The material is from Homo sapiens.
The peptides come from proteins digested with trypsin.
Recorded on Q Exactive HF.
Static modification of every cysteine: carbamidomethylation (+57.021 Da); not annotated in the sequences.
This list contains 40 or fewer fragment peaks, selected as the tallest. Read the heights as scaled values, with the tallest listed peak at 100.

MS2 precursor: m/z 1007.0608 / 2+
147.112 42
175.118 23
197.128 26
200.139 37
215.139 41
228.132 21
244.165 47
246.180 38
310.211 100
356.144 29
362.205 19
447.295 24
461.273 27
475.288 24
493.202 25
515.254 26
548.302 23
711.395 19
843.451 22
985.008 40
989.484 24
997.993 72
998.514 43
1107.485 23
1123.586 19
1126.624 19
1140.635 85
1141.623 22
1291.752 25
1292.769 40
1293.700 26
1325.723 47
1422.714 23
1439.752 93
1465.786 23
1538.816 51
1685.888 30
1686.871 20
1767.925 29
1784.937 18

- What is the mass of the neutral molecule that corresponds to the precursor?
  2012.107 Da, the result of (m/z minus 1.00728) times 2.

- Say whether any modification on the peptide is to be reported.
  No modifications to list.

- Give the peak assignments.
  y1	147.11
b2-H2O	197.13
internal-QV-CO	200.14
b2	215.14
internal-QV	228.13
y2	246.18
b3-H2O	310.21
internal-TLF	362.21
a4	447.30
y4	461.27
b4	475.29
y5	548.30
y15++	843.45
b10	1126.62
y10	1140.64
y12	1325.72
y13-NH3	1422.71
y13	1439.75
y14	1538.82
y15	1685.89
b16	1767.93

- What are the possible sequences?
  1. LTLFVNGQPRPLESSQVK: 99%

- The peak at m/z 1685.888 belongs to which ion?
  The annotation at m/z 1685.888 is y15, which stands for the last 15 residues (FVNGQPRPLESSQVK), charge 1+.